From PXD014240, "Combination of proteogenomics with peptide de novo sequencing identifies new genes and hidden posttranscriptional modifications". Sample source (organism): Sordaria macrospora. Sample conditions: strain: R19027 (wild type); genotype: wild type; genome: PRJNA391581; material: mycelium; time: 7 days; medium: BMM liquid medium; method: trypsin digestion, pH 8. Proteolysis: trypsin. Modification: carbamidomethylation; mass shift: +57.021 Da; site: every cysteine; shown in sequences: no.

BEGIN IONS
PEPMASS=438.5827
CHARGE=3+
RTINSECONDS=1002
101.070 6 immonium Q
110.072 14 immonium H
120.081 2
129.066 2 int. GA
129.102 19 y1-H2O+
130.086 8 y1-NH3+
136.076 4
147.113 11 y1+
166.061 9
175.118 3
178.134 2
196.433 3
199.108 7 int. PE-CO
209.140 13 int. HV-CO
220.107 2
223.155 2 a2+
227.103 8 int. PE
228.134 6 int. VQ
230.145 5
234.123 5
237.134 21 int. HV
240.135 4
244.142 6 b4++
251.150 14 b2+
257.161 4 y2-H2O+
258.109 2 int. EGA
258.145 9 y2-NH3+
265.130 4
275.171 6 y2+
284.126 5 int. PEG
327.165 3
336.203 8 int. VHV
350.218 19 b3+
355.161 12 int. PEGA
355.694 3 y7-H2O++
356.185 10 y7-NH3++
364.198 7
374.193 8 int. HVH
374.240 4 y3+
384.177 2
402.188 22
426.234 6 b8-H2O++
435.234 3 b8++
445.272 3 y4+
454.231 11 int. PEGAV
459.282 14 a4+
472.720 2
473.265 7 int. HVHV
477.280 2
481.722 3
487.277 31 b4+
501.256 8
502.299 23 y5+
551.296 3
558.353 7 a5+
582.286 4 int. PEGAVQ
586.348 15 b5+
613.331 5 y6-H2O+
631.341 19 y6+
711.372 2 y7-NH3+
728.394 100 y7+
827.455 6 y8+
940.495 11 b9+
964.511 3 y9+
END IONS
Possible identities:
* IHVHVPEGAVQK (99%)
PTMs: none
Precursor mass error: +0.8 ppm
Intensity explained: 84%
From protein: Lon protease homolog, mitochondrial (PIM1, A0A8S9A5D7)
Position in protein: 967-978
Observed mass: 1312.726 Da
Residues whose order the peaks leave open: I1-H2